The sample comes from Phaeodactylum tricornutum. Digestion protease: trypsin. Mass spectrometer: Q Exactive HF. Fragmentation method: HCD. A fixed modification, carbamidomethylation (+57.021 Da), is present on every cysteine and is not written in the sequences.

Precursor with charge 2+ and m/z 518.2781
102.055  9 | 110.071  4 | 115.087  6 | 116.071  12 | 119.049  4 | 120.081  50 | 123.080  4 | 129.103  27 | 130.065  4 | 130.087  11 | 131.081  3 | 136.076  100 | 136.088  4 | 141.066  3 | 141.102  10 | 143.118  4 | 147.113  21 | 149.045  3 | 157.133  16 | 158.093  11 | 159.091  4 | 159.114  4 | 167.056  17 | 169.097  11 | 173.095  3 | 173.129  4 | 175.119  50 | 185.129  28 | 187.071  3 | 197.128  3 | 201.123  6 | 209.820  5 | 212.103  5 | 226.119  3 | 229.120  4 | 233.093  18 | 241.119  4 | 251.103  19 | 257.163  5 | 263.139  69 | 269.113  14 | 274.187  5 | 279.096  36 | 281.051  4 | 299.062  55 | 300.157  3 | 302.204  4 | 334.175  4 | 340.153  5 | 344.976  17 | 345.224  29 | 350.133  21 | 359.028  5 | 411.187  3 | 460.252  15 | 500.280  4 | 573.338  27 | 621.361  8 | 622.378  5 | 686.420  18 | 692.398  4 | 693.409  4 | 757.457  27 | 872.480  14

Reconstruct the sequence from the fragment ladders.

In neutral form, the 2+ precursor at m/z 518.2781 has a mass of 1034.542 Da.

Reading from the C-terminal end, the y series starts at water plus a proton (19.018):
y1 175.119: +156.101 = R
y2 274.187: +99.068 = V
y3 345.224: +71.037 = A
y4 460.252: +115.028 = D
y5 573.338: +113.086 = L/I
y6 686.420: +113.082 = L/I
y7 757.457: +71.037 = A
y8 872.480: +115.023 = D
Step from the final y ion to the whole peptide (MH+): 163.07 = Y

The b series goes from the N-terminus, and its starting value is a proton (1.007):
b2 279.096: +278.089 = a gap that could be D + Y, or M + M(+15.99)
b3 350.133: +71.037 = A

Record: peptide YDALLDAVR, matched; mass 1034.540 Da, calculated. The masses do not tell L from I, so that choice is not read from the ladders.

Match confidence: 0.99
Peak identities: imm. Y at 136.08; int AL-CO at 157.13; y1-NH3 at 158.09; y1 at 175.12; int AL at 185.13; int DA at 187.07; int LD-CO at 201.12; int LD at 229.12; a2 at 251.10; y2-NH3 at 257.16; y2 at 274.19; b2 at 279.10; int DAL at 300.16; y3 at 345.22; b3 at 350.13; y4 at 460.25; y5 at 573.34; y6 at 686.42; y7 at 757.46; y8 at 872.48